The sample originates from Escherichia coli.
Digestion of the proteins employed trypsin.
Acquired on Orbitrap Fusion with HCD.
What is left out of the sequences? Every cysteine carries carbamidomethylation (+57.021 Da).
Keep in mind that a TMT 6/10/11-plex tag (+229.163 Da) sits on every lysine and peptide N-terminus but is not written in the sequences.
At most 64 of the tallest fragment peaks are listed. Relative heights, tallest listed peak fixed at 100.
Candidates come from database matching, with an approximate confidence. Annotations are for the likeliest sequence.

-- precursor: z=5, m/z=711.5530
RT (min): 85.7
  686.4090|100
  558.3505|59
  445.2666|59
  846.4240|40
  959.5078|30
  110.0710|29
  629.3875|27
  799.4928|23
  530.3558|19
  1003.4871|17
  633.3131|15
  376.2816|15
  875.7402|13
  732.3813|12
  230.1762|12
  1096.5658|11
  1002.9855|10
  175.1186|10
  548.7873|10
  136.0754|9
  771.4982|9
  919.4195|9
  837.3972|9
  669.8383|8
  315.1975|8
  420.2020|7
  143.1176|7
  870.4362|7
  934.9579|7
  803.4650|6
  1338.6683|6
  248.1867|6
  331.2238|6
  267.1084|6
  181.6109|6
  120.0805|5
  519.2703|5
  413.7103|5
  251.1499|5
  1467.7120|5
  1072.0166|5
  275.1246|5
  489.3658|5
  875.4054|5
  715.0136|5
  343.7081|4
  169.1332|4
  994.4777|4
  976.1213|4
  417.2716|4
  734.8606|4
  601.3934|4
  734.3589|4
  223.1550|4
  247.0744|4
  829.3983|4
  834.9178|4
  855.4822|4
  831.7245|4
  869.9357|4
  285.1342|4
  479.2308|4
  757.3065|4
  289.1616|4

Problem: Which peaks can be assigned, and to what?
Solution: 175.1186 = y1, 289.1616 = y2, 420.2020 = y3, 519.2703 = y4, 633.3131 = y5, 732.3813 = y6, 846.4240 = y7, 959.5078 = y8, 1096.5658 = y9, 548.7873 = y9^2+, 1338.6683 = y12, 669.8383 = y12^2+, 1467.7120 = y13, 734.3589 = y13^2+, 869.9357 = y16^2+, 1002.9855 = y18^2+, 875.4054 = y23^3+, 629.3875 = b4, 686.4090 = b5, 799.4928 = b6, 829.3983 = y7-NH3, 994.4777 = y18-NH3^2+, 834.9178 = b13-H2O^2+, 934.9579 = b15-H2O^2+, 223.1550 = internal HL-CO, 247.0744 = internal MD, 251.1499 = internal HL, 267.1084 = internal HE, 275.1246 = internal HH, 285.1342 = internal FH, 110.0710 = imm. H, 120.0805 = imm. F, 136.0754 = imm. Y, 734.8606 = y13^2+ isotope, 870.4362 = y16^2+ isotope, 875.7402 = y23^3+ isotope, 1003.4871 = y18^2+ isotope

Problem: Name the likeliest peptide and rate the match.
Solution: TNLAGLMDGYFHHEASIEGGQHLNVNVMNR
Estimated probability: 99%

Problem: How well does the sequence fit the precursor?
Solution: Calculated m/z 711.5511 implies an error of +2.6 ppm.

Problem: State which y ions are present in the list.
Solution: y1, y2, y3, y4, y5, y6, y7, y8, y9, y12, y13, y16, y18 and y23.

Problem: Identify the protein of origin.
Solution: Formate acetyltransferase 1 (pflB, P09373), residues 684 to 713.

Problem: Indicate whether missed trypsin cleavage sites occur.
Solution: There are none.